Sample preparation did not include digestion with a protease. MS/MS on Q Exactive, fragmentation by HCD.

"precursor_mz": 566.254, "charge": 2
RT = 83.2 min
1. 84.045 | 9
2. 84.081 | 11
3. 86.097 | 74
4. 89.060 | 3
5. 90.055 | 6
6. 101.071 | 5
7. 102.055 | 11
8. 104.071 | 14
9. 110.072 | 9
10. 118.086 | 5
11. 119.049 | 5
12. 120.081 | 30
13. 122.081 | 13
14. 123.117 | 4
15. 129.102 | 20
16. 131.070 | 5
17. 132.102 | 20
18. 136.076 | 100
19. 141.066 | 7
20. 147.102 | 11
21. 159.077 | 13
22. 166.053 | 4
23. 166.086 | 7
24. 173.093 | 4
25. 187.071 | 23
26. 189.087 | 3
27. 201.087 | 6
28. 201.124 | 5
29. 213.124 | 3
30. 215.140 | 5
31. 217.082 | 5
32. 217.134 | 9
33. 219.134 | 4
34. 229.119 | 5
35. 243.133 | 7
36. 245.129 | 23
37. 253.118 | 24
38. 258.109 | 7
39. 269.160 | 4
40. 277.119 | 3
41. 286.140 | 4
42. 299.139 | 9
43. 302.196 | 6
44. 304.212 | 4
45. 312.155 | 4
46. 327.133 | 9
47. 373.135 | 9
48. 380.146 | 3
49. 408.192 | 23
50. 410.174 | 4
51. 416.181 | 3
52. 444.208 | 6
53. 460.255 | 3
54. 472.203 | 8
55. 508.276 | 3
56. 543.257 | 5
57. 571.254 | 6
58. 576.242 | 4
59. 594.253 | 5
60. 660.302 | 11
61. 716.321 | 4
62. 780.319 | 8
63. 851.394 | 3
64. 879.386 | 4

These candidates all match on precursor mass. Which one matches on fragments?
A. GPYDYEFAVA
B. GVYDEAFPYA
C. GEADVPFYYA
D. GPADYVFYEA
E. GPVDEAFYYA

The answer is GEADVPFYYA, option C.

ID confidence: 0.99
Peaks accounted for: {"136.08": "imm. Y", "120.08": "imm. F", "253.12": "y(2)", "187.07": "b(2)", "408.19": "internal-PFY", "159.08": "a(2)", "660.30": "y(5)", "102.06": "imm. E", "373.14": "b(4)", "84.05": "imm. E-H2O", "472.20": "b(5)", "258.11": "b(3)", "571.25": "internal-PFYY", "444.21": "a(5)", "90.06": "y(1)", "312.16": "internal-DVP", "716.32": "b(7)", "286.14": "internal-ADV", "879.39": "b(8)", "416.18": "y(3)", "851.39": "a(8)"}